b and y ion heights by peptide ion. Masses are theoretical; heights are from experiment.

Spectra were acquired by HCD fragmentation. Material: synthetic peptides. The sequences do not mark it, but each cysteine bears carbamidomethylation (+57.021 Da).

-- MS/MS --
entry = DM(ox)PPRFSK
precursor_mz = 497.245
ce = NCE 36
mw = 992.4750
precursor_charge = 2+
147.113	2 = y_1
234.145	2 = y_2
263.070	12 = b_2
366.214	23 = y_6^2+
381.213	1 = y_3
439.731	2 = y_7^2+
537.314	6 = y_4
634.367	27 = y_5
731.420	100 = y_6

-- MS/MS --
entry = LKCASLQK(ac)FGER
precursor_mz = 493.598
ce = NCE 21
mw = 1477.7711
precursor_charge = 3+
175.119	6 = y_1
242.186	10 = b_2
254.629	17 = y_4^2+
304.162	2 = y_2
337.189	5 = b_6^2+
339.682	20 = y_5^2+
361.183	55 = y_3
401.218	20 = b_7^2+
402.217	1 = b_3
403.711	23 = y_6^2+
460.253	7 = y_7^2+
473.254	7 = b_4
486.271	35 = b_8^2+
503.769	10 = y_8^2+
508.251	100 = y_4
559.805	8 = b_9^2+
560.286	11 = b_5
619.303	16 = y_10^2+
673.370	18 = b_6
678.357	70 = y_5
683.351	11 = y_11^2+
801.429	12 = b_7
806.416	17 = y_6
971.534	11 = b_8
1006.532	1 = y_8

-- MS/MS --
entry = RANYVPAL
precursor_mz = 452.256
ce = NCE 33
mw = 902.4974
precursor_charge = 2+
132.102	27 = y_1
203.139	8 = y_2
300.192	49 = y_3
302.664	3 = b_5^2+
342.188	14 = b_3
505.252	93 = b_4
604.320	100 = b_5
701.373	2 = b_6
772.410	24 = b_7

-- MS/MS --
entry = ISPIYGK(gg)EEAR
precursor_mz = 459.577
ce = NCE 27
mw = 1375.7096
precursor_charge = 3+
175.119	6 = y_1
201.123	31 = b_2
246.156	11 = y_2
298.176	7 = b_3
373.693	5 = y_5^2+
375.199	11 = y_3
402.204	5 = y_6^2+
411.260	1 = b_4
483.736	22 = y_7^2+
504.241	19 = y_4
540.278	10 = y_8^2+
588.804	100 = y_9^2+
631.345	1 = b_6
632.320	29 = y_10^2+
746.379	5 = y_5
803.401	30 = y_6
966.464	68 = y_7
1079.548	10 = y_8

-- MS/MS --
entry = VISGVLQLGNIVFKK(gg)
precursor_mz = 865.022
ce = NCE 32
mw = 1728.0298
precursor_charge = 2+
213.160	29 = b_2
261.156	63 = y_1
357.213	56 = b_4
389.251	73 = y_2
456.282	38 = b_5
536.319	69 = y_3
635.388	34 = y_4
697.424	21 = b_7
919.536	100 = y_7
1032.620	53 = y_8
1160.679	52 = y_9
1273.763	79 = y_10
1516.885	20 = y_13

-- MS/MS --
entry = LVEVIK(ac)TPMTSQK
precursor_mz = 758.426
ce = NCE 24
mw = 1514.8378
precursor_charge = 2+
147.113	3 = y_1
213.160	38 = b_2
275.171	3 = y_2
342.202	57 = b_3
362.203	8 = y_3
441.271	54 = b_4
463.251	8 = y_4
481.752	4 = y_8^2+
538.294	18 = y_9^2+
554.355	18 = b_5
587.829	12 = y_10^2+
594.292	3 = y_5
652.350	23 = y_11^2+
691.344	73 = y_6
701.884	4 = y_12^2+
724.460	22 = b_6
792.392	89 = y_7
825.508	15 = b_7
962.498	100 = y_8
1075.582	85 = y_9
1154.649	1 = b_10
1174.650	36 = y_10
1303.693	30 = y_11

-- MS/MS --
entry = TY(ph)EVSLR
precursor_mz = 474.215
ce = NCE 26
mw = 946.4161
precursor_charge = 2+
175.119	12 = y_1
288.203	8 = y_2
345.085	66 = b_2
375.235	55 = y_3
474.127	41 = b_3
474.303	42 = y_4
573.196	8 = b_4
603.346	100 = y_5
660.228	1 = b_5
846.376	41 = y_6

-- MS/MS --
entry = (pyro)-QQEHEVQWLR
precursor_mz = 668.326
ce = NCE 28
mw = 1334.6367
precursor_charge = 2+
175.119	46 = y_1
240.098	17 = b_2
288.203	21 = y_2
369.140	4 = b_3
474.282	46 = y_3
484.259	100 = y_7^2+
506.199	62 = b_4
524.728	3 = b_8^2+
548.780	19 = y_8^2+
602.341	77 = y_4
612.810	1 = y_9^2+
635.242	81 = b_5
701.409	84 = y_5
734.310	44 = b_6
830.452	82 = y_6
862.369	32 = b_7
967.511	19 = y_7
1048.448	14 = b_8
1096.553	6 = y_8
1161.532	12 = b_9